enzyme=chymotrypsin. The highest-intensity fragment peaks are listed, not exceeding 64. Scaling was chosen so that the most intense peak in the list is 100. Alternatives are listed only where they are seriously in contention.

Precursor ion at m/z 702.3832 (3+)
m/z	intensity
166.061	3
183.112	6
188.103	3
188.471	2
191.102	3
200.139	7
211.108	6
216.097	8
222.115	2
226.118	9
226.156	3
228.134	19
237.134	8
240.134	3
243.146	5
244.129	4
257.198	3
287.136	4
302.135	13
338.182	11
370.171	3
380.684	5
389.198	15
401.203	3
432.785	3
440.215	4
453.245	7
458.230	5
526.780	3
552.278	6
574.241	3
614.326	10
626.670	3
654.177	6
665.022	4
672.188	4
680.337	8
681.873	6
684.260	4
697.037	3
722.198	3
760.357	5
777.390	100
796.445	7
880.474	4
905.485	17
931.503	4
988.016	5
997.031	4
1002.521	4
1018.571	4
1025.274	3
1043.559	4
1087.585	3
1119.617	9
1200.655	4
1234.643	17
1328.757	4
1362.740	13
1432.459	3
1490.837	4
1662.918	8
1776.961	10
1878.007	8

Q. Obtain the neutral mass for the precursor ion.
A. 2104.128 Da, found by subtracting 1.00728 from the m/z and multiplying the difference by 3.

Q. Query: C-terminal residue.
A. Y = tyrosine.

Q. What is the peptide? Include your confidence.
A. LNTNATKKDTIKPQVDRY
Assignment confidence: almost certain

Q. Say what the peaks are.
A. 777.390 y6; 228.134 b2; 1234.643 y10; 905.485 y7; 389.198 y6++; 1362.740 y11; 338.182 y2; 1776.961 y15; 226.118 int(PQ); 1119.617 y9; 216.097 int(NT); 680.337 y5; 1878.007 y16; 1662.918 y14; 453.245 y7++; 796.445 y13++; 200.139 a2; 552.278 y4; 211.108 b2-NH3; 681.873 y11++; 760.357 y6-NH3; 380.684 y6-NH3++; 988.016 y17-NH3++; 880.474 y15-NH3++; 1200.655 b11; 287.136 int(TNA); 244.129 int(KD); 1490.837 y12; 440.215 int(PQVD); 1328.757 b12; 1018.571 y8; 1087.585 b10; 257.198 int(KK); 226.156 int(KP); 188.103 int(NT-CO)

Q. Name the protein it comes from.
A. Adenosylhomocysteinase (ahcy-1, P27604), residues 313 to 330.